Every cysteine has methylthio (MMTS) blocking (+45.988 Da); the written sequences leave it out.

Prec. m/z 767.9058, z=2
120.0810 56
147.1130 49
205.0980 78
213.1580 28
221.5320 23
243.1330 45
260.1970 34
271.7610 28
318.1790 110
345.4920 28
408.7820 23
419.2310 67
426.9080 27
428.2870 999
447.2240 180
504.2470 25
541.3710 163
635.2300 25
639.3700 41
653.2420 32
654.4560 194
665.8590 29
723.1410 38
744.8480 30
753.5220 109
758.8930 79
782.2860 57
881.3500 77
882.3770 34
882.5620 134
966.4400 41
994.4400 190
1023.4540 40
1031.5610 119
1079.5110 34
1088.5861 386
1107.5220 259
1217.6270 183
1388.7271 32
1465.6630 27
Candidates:
1) FGLEGCEVLIPALK 99%
Chemical formula: C70H115N15O19S2; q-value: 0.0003; Source protein: 2-oxoglutarate dehydrogenase complex component E1 (OGDH, Q02218); Residues: 278-291; Organism: Homo sapiens
Peak identities:
120.0810  imm. F
147.1130  y1
205.0980  b2
213.1580  int. VL
243.1330  int. LE
260.1970  y2
318.1790  b3
419.2310  a4
428.2870  y4
447.2240  b4
504.2470  b5
541.3710  y5
635.2300  b6-18
653.2420  b6
654.4560  y6
665.8590  y12^2
753.5220  y7
758.8930  p-18^2
782.2860  b7
881.3500  b8
882.5620  y8
966.4400  a9
994.4400  b9
1031.5610  y9
1088.5861  y10
1107.5220  b10
1217.6270  y11

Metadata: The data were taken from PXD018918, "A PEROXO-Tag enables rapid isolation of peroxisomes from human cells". Sample origin: Homo sapiens. Recorded for this sample: strain: HEK293T; material: whole-cell lysate; extract: none (whole-cell digest); pool: Control-PEROXO and HA-PEROXO cells combined, high pH fractionated. The digestion used trypsin. Mass spectrometer used: Q Exactive HF-X.